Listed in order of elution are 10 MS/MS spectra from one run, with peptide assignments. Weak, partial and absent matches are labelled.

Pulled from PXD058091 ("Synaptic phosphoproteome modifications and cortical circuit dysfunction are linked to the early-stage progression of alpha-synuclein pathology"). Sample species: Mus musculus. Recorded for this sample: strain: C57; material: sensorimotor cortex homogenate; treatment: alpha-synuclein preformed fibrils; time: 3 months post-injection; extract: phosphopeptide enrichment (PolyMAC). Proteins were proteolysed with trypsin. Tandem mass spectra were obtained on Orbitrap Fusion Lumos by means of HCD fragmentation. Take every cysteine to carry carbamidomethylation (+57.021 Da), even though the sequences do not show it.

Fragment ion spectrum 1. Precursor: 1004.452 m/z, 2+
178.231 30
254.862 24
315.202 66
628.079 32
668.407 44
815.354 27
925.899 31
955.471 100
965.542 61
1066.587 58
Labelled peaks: 315.202 y3 +PAK, 668.407 y6 +PKQ, 965.542 y9 +PEA, 1066.587 y10 +T, 955.471 precursor-98(2+)
Peptide: TASEGS[+79.9663]EAETPEAPKQPAK 0.25; or TAS[+79.9663]EGSEAETPEAPKQPAK 0.20; or T[+79.9663]ASEGSEAETPEAPKQPAK 0.10; or something unlisted 0.45
The fragments leave the site open.

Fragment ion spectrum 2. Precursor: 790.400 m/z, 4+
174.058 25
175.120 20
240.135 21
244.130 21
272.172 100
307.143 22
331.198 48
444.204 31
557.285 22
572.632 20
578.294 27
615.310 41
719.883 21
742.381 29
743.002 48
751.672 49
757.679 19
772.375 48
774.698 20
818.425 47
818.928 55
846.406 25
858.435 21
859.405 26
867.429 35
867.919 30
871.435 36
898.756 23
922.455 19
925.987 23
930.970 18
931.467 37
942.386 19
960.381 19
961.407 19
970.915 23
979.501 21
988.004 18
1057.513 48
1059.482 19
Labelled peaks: 307.143 y2 +CK, 444.204 y3 +H, 557.285 y4 +L, 772.375 y6 +SQ, 871.435 y7 +V, 1057.513 y9 +GE, 867.429 y15(2+), 931.467 y16(2+) +Q, 578.294 b14(3+), 930.970 b15(2+) +Q, 858.435 b14-17(2+), 922.455 b15-17(2+)
Peptide: QLQQQREEKEQHGLQLQGEVSQLHCK 0.90
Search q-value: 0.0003 | Protein match: Early endosome antigen 1 (Eea1, Q8BL66) | Position in protein: 397-422

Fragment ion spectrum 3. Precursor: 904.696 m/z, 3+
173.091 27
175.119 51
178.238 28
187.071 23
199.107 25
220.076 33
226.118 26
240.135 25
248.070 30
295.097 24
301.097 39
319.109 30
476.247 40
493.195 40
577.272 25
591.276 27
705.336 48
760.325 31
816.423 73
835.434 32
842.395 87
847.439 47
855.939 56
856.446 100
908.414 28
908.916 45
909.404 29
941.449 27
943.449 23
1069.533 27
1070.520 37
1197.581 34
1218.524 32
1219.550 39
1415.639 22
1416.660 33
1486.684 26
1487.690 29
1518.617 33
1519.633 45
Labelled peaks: 175.119 y1 +R, 577.272 y4 +CIE, 705.336 y5 +Q, 842.395 y6 +H, 941.449 y7 +V, 1069.533 y8 +Q, 1197.581 y9 +Q, 1415.639 y11 +SM, 1486.684 y12 +A, 248.070 b2 +CS, 319.109 b3 +A, 301.097 b3-18, 220.076 a2, 1487.690 y12 isotope
Peptide: CSANCCEDTQASMQQVHQCIER 0.99
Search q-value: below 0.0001 | Protein match: Protein FAM136A (Fam136a, Q9CR98) | Position in protein: 35-56

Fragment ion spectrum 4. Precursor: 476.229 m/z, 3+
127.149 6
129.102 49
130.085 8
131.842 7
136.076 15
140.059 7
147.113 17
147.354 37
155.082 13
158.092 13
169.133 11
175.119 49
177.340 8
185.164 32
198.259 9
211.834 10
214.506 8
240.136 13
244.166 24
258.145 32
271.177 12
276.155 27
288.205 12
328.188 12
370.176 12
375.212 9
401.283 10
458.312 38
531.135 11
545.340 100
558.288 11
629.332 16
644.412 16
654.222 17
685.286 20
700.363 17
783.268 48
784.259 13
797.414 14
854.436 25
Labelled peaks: 175.119 y1 +R, 288.205 y2 +L, 401.283 y3 +L, 458.312 y4 +G, 545.340 y5 +S, 644.412 y6 +V, 654.222 b6, 783.268 b7 +E, 158.092 y1-17, 271.177 y2-17, 370.176 b4-98, 685.286 b7-98, 240.136 internal SGL-18, 258.145 internal SGL
Peptide: S[+79.9663]RSGEGEVSGLLR 0.50; or SRS[+79.9663]GEGEVSGLLR 0.45
The fragments leave the site open.
Protein match: Transcription intermediary factor 1-beta (Trim28, Q62318) | Position in protein: 471-483

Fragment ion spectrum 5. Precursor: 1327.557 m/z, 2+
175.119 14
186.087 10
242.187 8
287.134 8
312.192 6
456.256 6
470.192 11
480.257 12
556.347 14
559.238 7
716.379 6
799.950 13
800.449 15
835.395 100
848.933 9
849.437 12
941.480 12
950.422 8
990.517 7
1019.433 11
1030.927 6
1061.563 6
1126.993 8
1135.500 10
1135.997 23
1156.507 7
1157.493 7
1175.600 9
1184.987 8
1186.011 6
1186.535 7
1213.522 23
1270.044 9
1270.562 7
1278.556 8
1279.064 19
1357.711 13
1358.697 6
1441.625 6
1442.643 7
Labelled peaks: 175.119 y1 +R, 480.257 y4 +SFA, 835.395 y7 +PEE, 950.422 y8 +D, 186.087 b2 +GQ, 287.134 b3 +T, 1156.507 y10-98, 1213.522 y11-98, 1441.625 y13-98, 1135.500 y21-98(2+), 1186.011 y22-98(2+), 1278.556 precursor-98(2+), 312.192 internal TPL, 1135.997 y21-98(2+) isotope, 1279.064 precursor-98(2+) isotope
Peptide: GQTPLTEGSEDLDGHS[+79.9663]DPEESFAR 0.90
Protein match: Reticulophagy regulator 3 (Retreg3, Q9CQV4) | Position in protein: 305-328

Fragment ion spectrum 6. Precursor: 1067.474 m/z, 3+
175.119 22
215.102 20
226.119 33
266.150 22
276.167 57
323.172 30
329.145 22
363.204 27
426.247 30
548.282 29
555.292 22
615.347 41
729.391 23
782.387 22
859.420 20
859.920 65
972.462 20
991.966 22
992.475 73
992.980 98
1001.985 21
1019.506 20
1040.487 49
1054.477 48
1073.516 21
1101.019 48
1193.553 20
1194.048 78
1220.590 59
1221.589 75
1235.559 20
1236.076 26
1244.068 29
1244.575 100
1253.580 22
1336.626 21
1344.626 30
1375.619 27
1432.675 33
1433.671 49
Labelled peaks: 175.119 y1 +R, 276.167 y2 +T, 615.347 y5 +PLE, 729.391 y6 +N, 1073.516 y9 +TNE, 1220.590 y10 +F, 1432.675 y12 +PD, 215.102 b2 +VD, 329.145 b3 +N, 992.475 y17-98(2+), 1193.553 y21-98(2+), 1244.068 y22-98(2+), 992.980 y17-98(2+) isotope, 1221.589 y10 isotope, 1433.671 y12 isotope
Peptide: VDNSSLTGESEPQTRS[+79.9663]PDFTNENPLETR 0.80; or VDNSSLTGESEPQT[+79.9663]RSPDFTNENPLETR 0.10
The fragments leave the site open.
Protein match: Sodium/potassium-transporting ATPase subunit alpha-1 (Atp1a1, Q8VDN2) | Position in protein: 213-240

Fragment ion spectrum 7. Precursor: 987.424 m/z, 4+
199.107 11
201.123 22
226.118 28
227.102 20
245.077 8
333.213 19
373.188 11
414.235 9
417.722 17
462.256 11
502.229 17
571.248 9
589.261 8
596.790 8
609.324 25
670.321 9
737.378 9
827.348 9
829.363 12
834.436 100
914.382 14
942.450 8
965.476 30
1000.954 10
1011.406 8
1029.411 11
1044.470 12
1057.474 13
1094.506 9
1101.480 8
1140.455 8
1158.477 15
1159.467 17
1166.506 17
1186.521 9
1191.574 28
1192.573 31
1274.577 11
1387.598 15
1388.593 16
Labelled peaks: 333.213 y3 +SVK, 462.256 y4 +E, 609.324 y5 +F, 737.378 y6 +Q, 834.436 y7 +P, 417.722 y7(2+), 965.476 y8 +M, 1191.574 y10 +PE, 1159.467 y20(2+), 414.235 b4, 942.450 b9, 1057.474 b10 +D, 1186.521 b11 +E, 1387.598 b14 +SGG, 199.107 b4-17(2+), 201.123 a2, 226.118 internal PQ, 227.102 internal PE, 245.077 internal ED, 373.188 internal PQF, 502.229 internal PQFE, 589.261 internal PQFES, 1192.573 y10 isotope, 1388.593 b14 isotope
Peptide: DLKGPSSQEDESGGLEDS[+79.9663]PDRGACSTPEMPQFESVK 0.45; or DLKGPSSQEDESGGLEDSPDRGACST[+79.9663]PEMPQFESVK 0.25; or DLKGPSSQEDESGGLEDSPDRGACS[+79.9663]TPEMPQFESVK 0.15
The fragments leave the site open.
Protein match: Band 4.1-like protein 1 (Epb41l1, Q9Z2H5) | Position in protein: 660-695

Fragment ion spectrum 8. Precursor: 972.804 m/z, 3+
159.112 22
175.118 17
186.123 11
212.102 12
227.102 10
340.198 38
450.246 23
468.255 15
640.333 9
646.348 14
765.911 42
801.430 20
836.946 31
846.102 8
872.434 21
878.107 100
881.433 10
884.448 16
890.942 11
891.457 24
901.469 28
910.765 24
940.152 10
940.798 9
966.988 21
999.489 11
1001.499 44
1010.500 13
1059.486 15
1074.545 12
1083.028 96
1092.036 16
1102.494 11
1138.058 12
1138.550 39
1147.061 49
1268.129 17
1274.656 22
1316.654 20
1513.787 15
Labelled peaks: 175.118 y1 +R, 891.457 y8, 646.348 y11(2+) +PFR, 765.911 y14(2+) +PAA, 801.430 y15(2+) +A, 836.946 y16(2+) +A, 901.469 y17(2+) +E, 966.988 y18(2+) +M, 910.765 y25(3+), 1274.656 y11-17, 1513.787 y14-17, 1001.499 y19-98(2+), 1083.028 y20-98(2+), 1147.061 y21-98(2+), 1268.129 y24-98(2+), 1316.654 y25-98(2+), 159.112 a2, 186.123 internal GK, 212.102 internal PGG, 340.198 internal PGGK, 468.255 internal PGGKQ
Peptide: SVPGGKQYS[+79.9663]MEAAPAAPFRPSQGFLSR 0.99
Protein match: Ras/Rap GTPase-activating protein SynGAP (Syngap1, F6SEU4) | Position in protein: 109-135

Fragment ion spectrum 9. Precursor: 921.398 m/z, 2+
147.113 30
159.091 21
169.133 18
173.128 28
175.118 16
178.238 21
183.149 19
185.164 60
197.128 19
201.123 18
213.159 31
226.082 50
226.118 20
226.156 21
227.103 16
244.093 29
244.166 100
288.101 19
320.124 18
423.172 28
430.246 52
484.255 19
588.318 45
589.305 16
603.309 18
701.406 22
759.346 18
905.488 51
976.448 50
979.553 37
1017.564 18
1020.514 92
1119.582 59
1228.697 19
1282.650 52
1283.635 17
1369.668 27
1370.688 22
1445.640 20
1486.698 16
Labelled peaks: 147.113 y1 +K, 244.166 y2 +P, 430.246 y3 +W, 588.318 y5 +GT, 701.406 y6 +I, 905.488 y8 +GF, 1020.514 y9 +D, 1119.582 y10 +V, 1282.650 y11 +Y, 1369.668 y12 +S, 226.156 y2-18, 244.093 b3-98, 320.124 internal DGF, 159.091 W immonium
Peptide: SSS[+79.9663]MSYVDGFIGTWPK 0.35; or SS[+79.9663]SMSYVDGFIGTWPK 0.35; or S[+79.9663]SSMSYVDGFIGTWPK 0.25
The fragments leave the site open.
Protein match: Calmodulin-regulated spectrin-associated protein 2 (Camsap2, Q8C1B1) | Position in protein: 389-404

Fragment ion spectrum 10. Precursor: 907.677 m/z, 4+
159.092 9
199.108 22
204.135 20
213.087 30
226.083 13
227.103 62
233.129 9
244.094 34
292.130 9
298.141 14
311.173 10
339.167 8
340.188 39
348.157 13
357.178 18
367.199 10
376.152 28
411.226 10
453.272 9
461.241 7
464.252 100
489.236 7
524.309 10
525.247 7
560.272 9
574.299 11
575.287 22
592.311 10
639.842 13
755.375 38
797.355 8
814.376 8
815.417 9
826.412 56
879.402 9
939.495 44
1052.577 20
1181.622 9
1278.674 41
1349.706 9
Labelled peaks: 204.135 y2 +GK, 367.199 y3 +Y, 464.252 y4 +P, 592.311 y5 +Q, 755.375 y6 +Y, 826.412 y7 +A, 939.495 y8 +I, 1052.577 y9 +I, 1181.622 y10 +E, 1278.674 y11 +P, 639.842 y11(2+), 1349.706 y12 +A, 244.094 b2 +EN, 357.178 b3 +I, 814.376 b7, 575.287 y5-17, 226.083 b2-18, 339.167 b3-18, 525.247 b4-18, 797.355 b7-17, 199.108 internal PE-28, 213.087 internal PD, 227.103 internal PE, 292.130 internal YQ, 298.141 internal APE, 340.188 internal PEI, 376.152 internal PDY, 411.226 internal IAPE, 453.272 internal PEII, 489.236 internal PDYI, 524.309 internal PEIIA, 560.272 internal PDYIA, 159.092 W immonium
Peptide: ENIWDGVTTKTFCGT[+79.9663]PDYIAPEIIAYQPYGK 0.50; or ENIWDGVTTKT[+79.9663]FCGTPDYIAPEIIAYQPYGK 0.15; or ENIWDGVTT[+79.9663]KTFCGTPDYIAPEIIAYQPYGK 0.10; or ENIWDGVT[+79.9663]TKTFCGTPDYIAPEIIAYQPYGK 0.10; or something unlisted 0.15
The fragments leave the site open.
Protein match: Protein kinase C beta type (Prkcb, P68404) | Position in protein: 490-520